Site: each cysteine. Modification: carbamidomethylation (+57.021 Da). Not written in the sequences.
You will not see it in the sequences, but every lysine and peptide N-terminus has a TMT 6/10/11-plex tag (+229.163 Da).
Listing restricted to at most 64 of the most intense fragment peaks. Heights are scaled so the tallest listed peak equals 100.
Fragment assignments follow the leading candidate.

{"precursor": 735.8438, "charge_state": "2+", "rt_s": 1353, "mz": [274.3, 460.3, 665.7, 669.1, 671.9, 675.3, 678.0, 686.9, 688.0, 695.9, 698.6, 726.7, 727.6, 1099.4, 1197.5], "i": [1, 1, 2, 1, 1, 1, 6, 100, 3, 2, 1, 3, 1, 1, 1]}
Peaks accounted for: y2 at 274.3; y4 at 460.3; b8 at 1197.5; p-H3PO4(2+) at 686.9; p-H2O(2+) at 726.7
Peptide call: RS[+79.9663]EAEEGEVR (uncertain)

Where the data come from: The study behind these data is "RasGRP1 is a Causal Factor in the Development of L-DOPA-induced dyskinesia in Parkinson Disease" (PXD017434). The material is from Mus musculus. Sample conditions: material: striatum; treatment: L-DOPA; extract: phosphopeptide enrichment (Fe-NTA). Protease: trypsin. Measured on Orbitrap Fusion (CID). Fragments were measured at unit resolution, so match them within 0.5 m/z.